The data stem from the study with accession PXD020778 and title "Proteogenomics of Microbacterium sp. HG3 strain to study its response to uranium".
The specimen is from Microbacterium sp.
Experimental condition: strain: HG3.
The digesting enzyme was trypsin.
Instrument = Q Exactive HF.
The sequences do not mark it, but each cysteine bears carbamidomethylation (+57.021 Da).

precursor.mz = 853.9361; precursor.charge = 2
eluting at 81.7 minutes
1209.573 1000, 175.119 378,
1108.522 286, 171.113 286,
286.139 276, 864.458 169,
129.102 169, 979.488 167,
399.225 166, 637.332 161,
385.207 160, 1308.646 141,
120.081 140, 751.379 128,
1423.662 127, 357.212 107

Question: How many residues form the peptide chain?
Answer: Residue count: 15.

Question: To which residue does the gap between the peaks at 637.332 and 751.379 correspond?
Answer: gap=114.047; residue=asparagine (N); residue mass=114.043

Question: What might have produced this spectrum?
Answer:
- IGLDVTEDLNGEYIR: firm

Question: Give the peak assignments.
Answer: b2 171.113, y1 175.119, int(GLD) 286.139, int(GLDV) 385.207, b4 399.225, y5 637.332, y6 751.379, y7 864.458, y8 979.488, y9 1108.522, y10 1209.573, y11 1308.646, y12 1423.662